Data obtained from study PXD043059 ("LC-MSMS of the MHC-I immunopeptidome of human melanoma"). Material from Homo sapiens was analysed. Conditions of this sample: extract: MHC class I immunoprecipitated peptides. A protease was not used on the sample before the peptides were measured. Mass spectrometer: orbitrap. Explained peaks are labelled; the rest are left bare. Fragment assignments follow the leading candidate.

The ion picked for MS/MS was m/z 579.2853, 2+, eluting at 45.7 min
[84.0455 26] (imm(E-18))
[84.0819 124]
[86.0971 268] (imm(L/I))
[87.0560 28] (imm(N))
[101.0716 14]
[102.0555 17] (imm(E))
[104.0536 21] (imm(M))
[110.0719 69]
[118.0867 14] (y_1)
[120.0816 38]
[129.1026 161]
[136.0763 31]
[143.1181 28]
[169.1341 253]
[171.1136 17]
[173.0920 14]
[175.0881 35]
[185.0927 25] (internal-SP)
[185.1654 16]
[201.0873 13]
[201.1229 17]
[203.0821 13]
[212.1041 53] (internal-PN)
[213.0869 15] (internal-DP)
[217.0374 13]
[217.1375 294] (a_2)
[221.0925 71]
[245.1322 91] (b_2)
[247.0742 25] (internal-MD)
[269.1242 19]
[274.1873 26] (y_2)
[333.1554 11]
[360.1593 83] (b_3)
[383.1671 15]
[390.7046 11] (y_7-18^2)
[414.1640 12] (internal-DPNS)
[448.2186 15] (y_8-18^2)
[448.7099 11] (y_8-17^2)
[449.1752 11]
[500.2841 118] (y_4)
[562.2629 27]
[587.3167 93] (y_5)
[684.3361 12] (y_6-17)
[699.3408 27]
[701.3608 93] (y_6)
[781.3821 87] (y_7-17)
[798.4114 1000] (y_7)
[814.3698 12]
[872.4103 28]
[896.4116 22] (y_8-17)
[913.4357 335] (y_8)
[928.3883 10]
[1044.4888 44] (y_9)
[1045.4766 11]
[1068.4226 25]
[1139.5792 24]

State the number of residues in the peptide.
Number of residues: 10.

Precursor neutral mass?
1156.556 Da, from (m/z − 1.00728) × 2.

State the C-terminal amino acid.
Residue: valine (V).

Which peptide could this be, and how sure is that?
LMDPNSPERV
ID confidence: 0.99

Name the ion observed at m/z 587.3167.
That's y_5 at m/z 587.3167, in other words the last 5 residues (SPERV), charge 1+.

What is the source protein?
Golgi to ER traffic protein 4 homolog (GET4, Q7L5D6), residues 114 to 123.

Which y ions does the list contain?
y1, y2, y4, y5, y6, y7, y8 and y9.